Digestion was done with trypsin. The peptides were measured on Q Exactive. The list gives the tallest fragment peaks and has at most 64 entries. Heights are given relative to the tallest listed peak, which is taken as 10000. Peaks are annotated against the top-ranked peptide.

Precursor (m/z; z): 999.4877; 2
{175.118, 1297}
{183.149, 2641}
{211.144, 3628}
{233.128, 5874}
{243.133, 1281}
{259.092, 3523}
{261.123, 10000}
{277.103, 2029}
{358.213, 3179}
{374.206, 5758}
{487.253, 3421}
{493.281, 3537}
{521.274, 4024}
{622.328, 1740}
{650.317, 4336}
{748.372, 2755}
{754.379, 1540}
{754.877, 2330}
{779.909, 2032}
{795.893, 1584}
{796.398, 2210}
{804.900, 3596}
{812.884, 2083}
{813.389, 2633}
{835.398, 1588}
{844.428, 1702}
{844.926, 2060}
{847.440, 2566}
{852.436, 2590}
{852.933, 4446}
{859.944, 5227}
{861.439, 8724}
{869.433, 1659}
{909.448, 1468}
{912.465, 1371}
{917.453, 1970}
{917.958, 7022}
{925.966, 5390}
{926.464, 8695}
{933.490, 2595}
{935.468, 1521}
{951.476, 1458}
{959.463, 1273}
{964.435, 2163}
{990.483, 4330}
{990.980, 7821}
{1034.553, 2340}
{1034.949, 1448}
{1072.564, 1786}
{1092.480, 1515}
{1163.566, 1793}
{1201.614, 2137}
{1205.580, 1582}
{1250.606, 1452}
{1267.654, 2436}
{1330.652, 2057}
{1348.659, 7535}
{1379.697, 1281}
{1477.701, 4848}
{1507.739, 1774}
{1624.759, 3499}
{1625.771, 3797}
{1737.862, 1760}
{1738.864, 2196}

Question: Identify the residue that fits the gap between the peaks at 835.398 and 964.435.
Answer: Taking the difference yields 129.037, in agreement with glutamate (E), residue mass 129.043.

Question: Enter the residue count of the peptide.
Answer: Residue count: 17.

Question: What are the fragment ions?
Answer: y2+ 277.103, y6+ 748.372, y8+ 933.490, y10+ 1163.566, y12+ 1348.659, y13+ 1477.701, y14+ 1624.759, y14++ 812.884, y15+ 1737.862, y15++ 869.433, y16++ 917.958, b2+ 261.123, b3+ 374.206, b4+ 521.274, b5+ 650.317, b7+ 835.398, b8+ 964.435, b11+ 1250.606, b13+ 1507.739, b13++ 754.379, b14++ 804.900, b15++ 861.439, b16++ 925.966, y2-H2O+ 259.092, y12-H2O+ 1330.652, y16-NH3++ 909.448, b14-H2O++ 795.893, b15-H2O++ 852.436, b15-NH3++ 852.933, b16-NH3++ 917.453, a2+ 233.128, a4+ 493.281, parent-H2O++ 990.483, parent-NH3++ 990.980, internal-PL-CO 183.149, internal-PL 211.144, internal-IE 243.133, internal-PLF 358.213, internal-PLFE 487.253, b13++ M+1 754.877, b14-H2O++ M+1 796.398, y14++ M+1 813.389, b16++ M+1 926.464, y14+ M+1 1625.771, y15+ M+1 1738.864

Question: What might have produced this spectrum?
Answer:
1) YPLFEGQETGKKETIEE - 99%